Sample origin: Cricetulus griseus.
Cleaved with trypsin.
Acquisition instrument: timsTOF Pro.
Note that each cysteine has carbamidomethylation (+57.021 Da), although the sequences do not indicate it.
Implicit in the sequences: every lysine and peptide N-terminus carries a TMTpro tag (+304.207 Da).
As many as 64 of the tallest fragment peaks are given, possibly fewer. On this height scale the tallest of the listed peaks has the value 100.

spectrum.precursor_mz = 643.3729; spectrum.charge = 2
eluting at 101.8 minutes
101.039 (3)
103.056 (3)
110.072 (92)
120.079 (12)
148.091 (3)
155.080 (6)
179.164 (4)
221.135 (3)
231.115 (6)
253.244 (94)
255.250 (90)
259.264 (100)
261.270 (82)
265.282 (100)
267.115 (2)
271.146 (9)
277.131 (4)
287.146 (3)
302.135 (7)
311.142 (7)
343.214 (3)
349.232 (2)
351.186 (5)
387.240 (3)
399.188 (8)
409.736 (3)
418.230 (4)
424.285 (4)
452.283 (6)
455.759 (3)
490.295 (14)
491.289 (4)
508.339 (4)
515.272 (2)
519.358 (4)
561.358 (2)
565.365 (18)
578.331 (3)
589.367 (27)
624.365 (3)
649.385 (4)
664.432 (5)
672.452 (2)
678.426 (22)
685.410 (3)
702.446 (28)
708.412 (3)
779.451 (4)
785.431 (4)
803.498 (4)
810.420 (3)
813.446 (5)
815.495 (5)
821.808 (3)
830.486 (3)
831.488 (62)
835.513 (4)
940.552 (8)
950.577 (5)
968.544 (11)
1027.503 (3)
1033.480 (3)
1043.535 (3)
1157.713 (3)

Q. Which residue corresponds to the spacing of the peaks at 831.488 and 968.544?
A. The gap amounts to 137.056; the matching residue is histidine (H) at residue mass 137.059.

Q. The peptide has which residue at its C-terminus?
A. Serine (S)

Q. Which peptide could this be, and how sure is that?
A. QGVLEHVLS
Match confidence: 90%

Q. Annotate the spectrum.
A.
490.295 → b2
589.367 → b3
702.446 → b4
831.488 → b5
968.544 → b6
418.230 → y8-H2O²⁺
685.410 → b4-NH3
561.358 → a3
803.498 → a5
940.552 → a6
110.072 → imm H

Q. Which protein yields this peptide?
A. DNA replication complex GINS protein PSF1 (Gins1, A0A8C2LWP0), residues 188 to 196 (not unique: other genes encoding it, 1).